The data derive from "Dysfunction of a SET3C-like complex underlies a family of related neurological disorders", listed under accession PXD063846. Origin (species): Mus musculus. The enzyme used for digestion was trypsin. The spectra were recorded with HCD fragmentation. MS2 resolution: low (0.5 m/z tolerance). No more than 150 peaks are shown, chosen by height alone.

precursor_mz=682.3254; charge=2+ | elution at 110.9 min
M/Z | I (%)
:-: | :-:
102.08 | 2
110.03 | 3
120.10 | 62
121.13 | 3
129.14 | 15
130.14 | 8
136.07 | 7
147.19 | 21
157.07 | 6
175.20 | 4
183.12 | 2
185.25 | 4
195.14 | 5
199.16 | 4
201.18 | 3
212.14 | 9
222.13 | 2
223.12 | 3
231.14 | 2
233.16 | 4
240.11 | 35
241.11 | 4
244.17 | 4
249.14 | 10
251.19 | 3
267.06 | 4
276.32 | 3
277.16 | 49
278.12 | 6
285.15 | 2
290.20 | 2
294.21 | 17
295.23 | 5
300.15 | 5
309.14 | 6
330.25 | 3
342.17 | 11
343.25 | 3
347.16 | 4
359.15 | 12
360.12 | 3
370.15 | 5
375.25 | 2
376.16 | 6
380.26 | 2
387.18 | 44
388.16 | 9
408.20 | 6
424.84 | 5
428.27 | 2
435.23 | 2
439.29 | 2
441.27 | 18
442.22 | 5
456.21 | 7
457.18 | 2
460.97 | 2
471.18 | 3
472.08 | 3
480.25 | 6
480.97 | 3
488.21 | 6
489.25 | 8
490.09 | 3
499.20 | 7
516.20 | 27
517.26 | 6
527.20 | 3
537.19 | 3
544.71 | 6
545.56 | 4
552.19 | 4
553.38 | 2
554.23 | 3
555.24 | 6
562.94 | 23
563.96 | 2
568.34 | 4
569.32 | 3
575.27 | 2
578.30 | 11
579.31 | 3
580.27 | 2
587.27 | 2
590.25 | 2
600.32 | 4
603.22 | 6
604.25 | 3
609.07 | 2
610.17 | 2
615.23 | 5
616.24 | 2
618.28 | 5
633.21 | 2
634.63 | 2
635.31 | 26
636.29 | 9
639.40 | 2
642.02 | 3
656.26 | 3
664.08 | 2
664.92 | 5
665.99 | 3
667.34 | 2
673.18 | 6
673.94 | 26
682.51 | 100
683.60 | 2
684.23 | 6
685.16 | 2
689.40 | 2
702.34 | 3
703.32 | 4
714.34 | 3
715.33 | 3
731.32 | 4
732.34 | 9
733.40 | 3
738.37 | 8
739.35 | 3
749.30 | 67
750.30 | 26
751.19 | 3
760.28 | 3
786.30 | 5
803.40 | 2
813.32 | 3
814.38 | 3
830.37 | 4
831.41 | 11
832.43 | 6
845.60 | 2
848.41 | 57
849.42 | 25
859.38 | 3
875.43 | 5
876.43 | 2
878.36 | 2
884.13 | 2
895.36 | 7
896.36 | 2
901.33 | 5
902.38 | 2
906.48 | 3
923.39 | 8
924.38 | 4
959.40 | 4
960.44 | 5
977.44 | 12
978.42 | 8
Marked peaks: 749.30 -> y6 | 120.10 -> immonium F | 848.41 -> y7 | 277.16 -> y2-NH3 | 387.18 -> b3 | 240.11 -> b2 | 516.20 -> b4 | 635.31 -> y5 | 750.30 -> y6 iso1 | 849.42 -> y7 iso1 | 562.94 -> y9++ | 147.19 -> y1 | 441.27 -> y3 | 294.21 -> y2 | 129.14 -> y1-H2O | 359.15 -> a3 | 977.44 -> y8 | 831.41 -> y7-NH3 | 578.30 -> y4 | 388.16 -> b3 iso1 | 212.14 -> a2 | 732.34 -> y6-NH3 | 636.29 -> y5 iso1 | 923.39 -> b8 | 489.25 -> y8++ | 978.42 -> y8 iso1 | 499.20 -> b4-NH3 | 895.36 -> a8 | 673.18 -> p-H2O++ | 832.43 -> y7-NH3 iso1 | 517.26 -> b4 iso1 | 488.21 -> a4 | 960.44 -> y8-NH3 | 786.30 -> b7 | 442.22 -> y3 iso1 | 370.15 -> b3-NH3 | 615.23 -> b5 | 924.38 -> b8 iso1 | 110.03 -> immonium H | 579.31 -> y4 iso1 | 223.12 -> b2-NH3 | 733.40 -> y6-NH3 iso1 | 616.24 -> b5 iso1 | 222.13 -> b2-H2O
Suggested sequence: [Gln->pyro-Glu]-QQFEVNGHFFK, 99%
Molecular formula: C65H86N16O17 | Mass error: +0.4 ppm | Explained intensity: 58% | Backbone bonds with an ion: 9 of 10 | Protein match: Histone-lysine N-methyltransferase SETD5 (Setd5, Q5XJV7) | Location: 309-319 | Protein's organism: Mus musculus | Observed mass: 1362.636 Da | Order taken from the database: Q1-Q2